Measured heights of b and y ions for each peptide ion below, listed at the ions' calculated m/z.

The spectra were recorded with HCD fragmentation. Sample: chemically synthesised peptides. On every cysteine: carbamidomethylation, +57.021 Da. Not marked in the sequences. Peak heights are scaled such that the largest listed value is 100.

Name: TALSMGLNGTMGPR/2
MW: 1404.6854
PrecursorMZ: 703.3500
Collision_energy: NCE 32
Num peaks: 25
173.092 50 b2
175.119 2 y1
272.172 4 y2
286.176 15 b3
329.193 11 y3
373.208 11 b4
451.729 1 y9²⁺
460.234 8 y4
504.249 2 b5
517.250 4 y10²⁺
560.766 2 y11²⁺
561.270 7 b6
561.281 7 y5
617.308 1 y12²⁺
618.303 24 y6
674.354 1 b7
732.346 44 y7
788.397 1 b8
845.419 21 b9
845.430 21 y8
902.451 100 y9
1033.492 46 y10
1120.524 73 y11
1233.608 15 y12
1304.645 1 y13

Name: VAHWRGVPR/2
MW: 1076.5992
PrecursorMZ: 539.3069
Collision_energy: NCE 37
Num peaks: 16
171.113 25 b2
175.119 100 y1
272.172 52 y2
308.172 94 b3
354.190 13 b6²⁺
385.725 24 y6²⁺
403.725 12 b7²⁺
428.262 73 y4
454.254 47 y7²⁺
489.773 36 y8²⁺
494.251 9 b4
650.352 21 b5
707.374 29 b6
770.442 7 y6
806.442 40 b7
903.495 15 b8

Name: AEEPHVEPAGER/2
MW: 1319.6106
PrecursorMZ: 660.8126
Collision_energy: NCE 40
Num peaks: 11
175.119 74 y1
201.087 54 b2
447.725 44 y8²⁺
496.251 36 y9²⁺
529.273 97 y5
564.241 20 b5
625.294 11 y11²⁺
658.315 76 y6
757.384 100 y7
894.443 31 y8
991.496 39 y9

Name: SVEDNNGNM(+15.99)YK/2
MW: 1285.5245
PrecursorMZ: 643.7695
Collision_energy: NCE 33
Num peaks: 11
147.113 26 y1
187.108 100 b2
310.176 33 y2
316.150 9 b3
457.212 26 y3
571.254 21 y4
628.276 57 y5
742.319 36 y6
856.362 38 y7
971.389 35 y8
1100.431 66 y9

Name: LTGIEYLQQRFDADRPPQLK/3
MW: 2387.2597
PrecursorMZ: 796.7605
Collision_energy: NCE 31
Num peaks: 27
147.113 12 y1
215.139 46 b2
260.197 7 y2
272.160 21 b3
369.735 6 y6²⁺
385.245 5 b4
462.767 7 y8²⁺
514.287 4 b5
582.361 12 y5
593.814 1 y10²⁺
671.865 3 y11²⁺
677.350 2 b6
735.894 10 y12²⁺
738.462 21 y6
799.924 20 y13²⁺
853.489 2 y7
856.466 26 y14²⁺
903.960 2 b15²⁺
924.526 13 y8
937.997 50 y15²⁺
1002.518 83 y16²⁺
1059.061 14 y17²⁺
1065.042 5 b18²⁺
1087.571 100 y18²⁺
1121.584 3 b19²⁺
1138.095 32 y19²⁺
1186.621 3 y10

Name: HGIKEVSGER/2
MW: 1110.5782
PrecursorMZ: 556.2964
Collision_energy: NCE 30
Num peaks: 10
175.119 19 y1
195.088 85 b2
308.172 52 b3
448.215 8 y4
487.767 62 y9²⁺
547.283 100 y5
676.326 33 y6
804.421 95 y7
917.505 45 y8
974.527 77 y9

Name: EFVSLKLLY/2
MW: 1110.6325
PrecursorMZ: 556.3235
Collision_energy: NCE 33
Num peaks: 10
182.081 100 y1
277.118 63 b2
295.165 18 y2
376.187 5 b3
536.344 44 y4
649.428 22 y5
736.460 70 y6
817.482 27 b7
835.529 34 y7
930.566 9 b8

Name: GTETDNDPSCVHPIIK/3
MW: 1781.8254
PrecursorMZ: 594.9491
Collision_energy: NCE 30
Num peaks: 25
147.113 19 y1
159.076 24 b2
260.197 16 y2
288.119 4 b3
304.200 3 y5²⁺
353.734 1 y6²⁺
373.281 3 y3
389.167 4 b4
433.749 5 y7²⁺
470.334 60 y4
477.266 7 y8²⁺
525.792 100 y9²⁺
583.305 17 y10²⁺
607.393 20 y5
640.327 9 y11²⁺
697.840 13 y12²⁺
706.461 10 y6
733.263 1 b7
748.364 14 y13²⁺
812.885 5 y14²⁺
866.492 13 y7
953.524 15 y8
1050.576 44 y9
1165.603 5 y10
1279.646 1 y11

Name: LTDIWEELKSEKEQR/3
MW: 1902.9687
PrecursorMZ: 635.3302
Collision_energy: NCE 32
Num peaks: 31
175.119 10 y1
215.139 36 b2
280.661 1 y4²⁺
303.178 28 y2
330.166 40 b3
345.182 1 y5²⁺
388.698 3 y6²⁺
432.220 8 y3
443.250 3 b4
452.746 6 y7²⁺
509.288 9 y8²⁺
560.315 12 y4
564.800 7 b9²⁺
573.809 15 y9²⁺
629.329 14 b5
638.331 35 y10²⁺
672.838 1 b11²⁺
689.358 8 y5
731.370 100 y11²⁺
758.372 3 b6
776.390 44 y6
787.912 33 y12²⁺
801.406 1 b13²⁺
845.426 97 y13²⁺
895.950 63 y14²⁺
904.485 25 y7
1017.569 15 y8
1128.594 1 b9
1146.611 11 y9
1275.654 8 y10
1461.733 3 y11

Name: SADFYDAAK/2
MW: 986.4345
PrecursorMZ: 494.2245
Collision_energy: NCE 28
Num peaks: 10
147.113 31 y1
159.076 57 b2
218.150 6 y2
274.103 23 b3
289.187 11 y3
404.214 9 y4
567.277 35 y5
714.346 39 y6
829.373 100 y7
900.410 10 y8

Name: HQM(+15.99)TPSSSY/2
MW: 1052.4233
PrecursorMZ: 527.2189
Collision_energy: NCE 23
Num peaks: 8
182.081 100 y1
269.113 89 y2
356.145 22 y3
514.208 34 b4
540.230 36 y5
698.293 59 b6
785.325 74 b7
872.357 97 b8

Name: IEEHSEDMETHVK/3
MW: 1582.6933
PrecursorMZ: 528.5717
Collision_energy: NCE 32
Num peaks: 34
147.113 21 y1
242.648 4 y4²⁺
243.134 27 b2
246.181 26 y2
255.121 1 b4²⁺
298.637 1 b5²⁺
307.169 1 y5²⁺
363.159 3 b6²⁺
372.177 1 b3
372.689 8 y6²⁺
383.240 19 y3
420.672 14 b7²⁺
430.203 3 y7²⁺
484.288 46 y4
494.724 1 y8²⁺
509.235 8 b4
538.240 5 y9²⁺
601.237 1 b10²⁺
606.769 60 y10²⁺
613.330 42 y5
669.767 4 b11²⁺
671.291 26 y11²⁺
719.301 2 b12²⁺
725.310 4 b6
735.812 100 y12²⁺
744.371 24 y6
840.337 42 b7
859.398 21 y7
971.378 7 b8
988.440 14 y8
1075.472 39 y9
1100.420 3 b9
1201.468 4 b10
1212.531 2 y10

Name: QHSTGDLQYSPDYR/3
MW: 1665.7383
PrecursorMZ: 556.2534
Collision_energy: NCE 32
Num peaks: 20
175.119 7 y1
266.125 7 b2
275.635 27 y4²⁺
313.630 7 b6²⁺
319.151 7 y5²⁺
338.182 100 y2
353.157 2 b3
370.172 9 b7²⁺
434.201 3 b8²⁺
453.209 9 y3
454.204 1 b4
511.226 1 b5
550.262 54 y4
626.253 42 b6
637.294 58 y5
739.337 27 b7
800.357 80 y6
867.396 23 b8
928.416 8 y7
1030.459 1 b9